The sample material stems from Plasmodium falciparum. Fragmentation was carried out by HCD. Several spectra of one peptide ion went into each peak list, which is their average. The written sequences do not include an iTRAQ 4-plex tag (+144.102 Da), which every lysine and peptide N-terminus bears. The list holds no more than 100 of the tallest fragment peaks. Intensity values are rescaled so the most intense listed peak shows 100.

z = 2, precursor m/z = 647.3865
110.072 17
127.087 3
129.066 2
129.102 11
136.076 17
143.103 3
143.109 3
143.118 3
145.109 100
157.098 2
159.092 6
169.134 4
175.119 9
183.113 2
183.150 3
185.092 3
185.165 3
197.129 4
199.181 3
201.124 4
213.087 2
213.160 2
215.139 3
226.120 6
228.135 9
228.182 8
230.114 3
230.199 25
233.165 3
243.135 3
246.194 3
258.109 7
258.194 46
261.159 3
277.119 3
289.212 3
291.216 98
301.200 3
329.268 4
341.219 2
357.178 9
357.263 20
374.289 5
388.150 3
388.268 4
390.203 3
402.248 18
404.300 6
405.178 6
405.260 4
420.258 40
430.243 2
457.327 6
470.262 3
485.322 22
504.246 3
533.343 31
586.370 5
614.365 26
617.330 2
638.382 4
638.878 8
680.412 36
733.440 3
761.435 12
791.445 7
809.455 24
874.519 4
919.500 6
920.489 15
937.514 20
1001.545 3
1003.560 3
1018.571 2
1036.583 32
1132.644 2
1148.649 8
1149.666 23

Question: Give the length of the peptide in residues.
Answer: Peptide length = 8 residues.

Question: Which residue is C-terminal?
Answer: K (lysine).

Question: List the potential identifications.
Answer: IVQEFLEK (confidence 99%)

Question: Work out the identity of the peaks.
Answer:
145.11 → cleaved tag
291.22 → y(1)
258.19 → b(1)
420.26 → y(2)
680.41 → y(4)
1036.58 → y(7)
533.34 → y(3)
614.37 → b(4)
230.20 → a(1)
809.46 → y(5)
485.32 → b(3)
937.51 → y(6)
357.26 → b(2)
402.25 → y(2)-H2O
920.49 → y(6)-NH3
761.44 → b(5)
228.14 → VQ internal
357.18 → VQE internal
638.88 → precursor-NH3²⁺
258.11 → QE internal
791.45 → y(5)-H2O
405.18 → QEF internal
457.33 → a(3)
919.50 → y(6)-H2O
586.37 → a(4)
638.38 → precursor-H2O²⁺
874.52 → b(6)
329.27 → a(2)
261.16 → FL internal
277.12 → EF internal
1003.56 → b(7)
390.20 → EFL internal
243.14 → LE internal
733.44 → a(5)
504.25 → VQEF internal
215.14 → LE-CO internal
230.11 → QE-CO internal
233.17 → FL-CO internal
1018.57 → y(7)-H2O

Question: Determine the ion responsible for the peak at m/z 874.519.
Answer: m/z 874.519 represents b(6), namely the first 6 residues (IVQEFL), charge 1+.